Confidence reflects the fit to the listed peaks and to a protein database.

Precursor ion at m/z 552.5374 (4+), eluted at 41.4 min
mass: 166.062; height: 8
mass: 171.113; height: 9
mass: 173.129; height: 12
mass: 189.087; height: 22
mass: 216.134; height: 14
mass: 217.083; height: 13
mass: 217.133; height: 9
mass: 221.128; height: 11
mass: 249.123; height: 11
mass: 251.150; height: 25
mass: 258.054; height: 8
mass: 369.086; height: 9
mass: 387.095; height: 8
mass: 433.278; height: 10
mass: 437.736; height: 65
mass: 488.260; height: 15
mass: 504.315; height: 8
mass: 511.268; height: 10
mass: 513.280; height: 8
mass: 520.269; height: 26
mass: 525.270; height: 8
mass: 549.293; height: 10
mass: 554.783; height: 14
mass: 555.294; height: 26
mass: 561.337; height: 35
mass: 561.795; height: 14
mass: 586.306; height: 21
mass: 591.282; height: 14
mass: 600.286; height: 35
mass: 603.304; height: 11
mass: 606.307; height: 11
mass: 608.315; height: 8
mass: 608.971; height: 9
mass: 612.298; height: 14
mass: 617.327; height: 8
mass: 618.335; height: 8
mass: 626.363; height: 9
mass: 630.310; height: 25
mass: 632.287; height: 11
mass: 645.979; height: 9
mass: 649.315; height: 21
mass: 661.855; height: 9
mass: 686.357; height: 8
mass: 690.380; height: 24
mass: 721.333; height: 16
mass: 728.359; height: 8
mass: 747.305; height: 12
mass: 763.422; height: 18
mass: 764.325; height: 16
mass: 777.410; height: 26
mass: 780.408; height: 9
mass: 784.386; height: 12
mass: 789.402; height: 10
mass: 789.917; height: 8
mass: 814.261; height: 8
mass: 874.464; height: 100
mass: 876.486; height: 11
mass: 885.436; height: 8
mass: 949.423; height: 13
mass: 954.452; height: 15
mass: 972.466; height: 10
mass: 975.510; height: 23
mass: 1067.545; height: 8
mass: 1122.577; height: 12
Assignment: DTSKPTPGTSLFTPSEGAASKK
Match confidence: firm, 99%
Competing matches: none
Formula: C95H155N25O35; Theoretical neutral mass: 2206.1117 Da; Mass error: +4.0 ppm; Explained intensity: 52%; Backbone bonds with an ion: 13 of 21; Source protein: Zinc finger protein 609 (ZNF609, O15014); Location: 98-119; Organism: Homo sapiens; Order taken from the database: D1-T2, S3-T6, P7-G8, A19-K22
Fragment matches:
* 189.087 = a(2)+
* 216.134 = int. SK
* 217.083 = b(2)+
* 221.128 = int. FT-CO
* 249.123 = int. FT
* 433.278 = y(4)+
* 437.736 = y(9)++
* 488.260 = y(10)++
* 504.315 = y(5)+
* 561.337 = y(6)+
* 561.795 = y(11)++
* 612.298 = b(6)-H2O+
* 618.335 = y(12)++
* 630.310 = b(6)+
* 661.855 = y(13)++
* 690.380 = y(7)+
* 777.410 = y(8)+
* 780.408 = y(16)-H2O++
* 784.386 = b(8)+
* 874.464 = y(9)+
* 885.436 = b(9)+
* 954.452 = b(10)-H2O+
* 972.466 = b(10)+
* 975.510 = y(10)+
* 1067.545 = b(11)-H2O+
* 1122.577 = y(11)+

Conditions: The sample comes from Homo sapiens. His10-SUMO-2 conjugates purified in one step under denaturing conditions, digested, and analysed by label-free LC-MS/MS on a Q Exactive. Conditions of this sample: strain: U2OS; extract: His10-SUMO-2 conjugate purification (denaturing). Digested with trypsin. The data were collected using HCD fragmentation.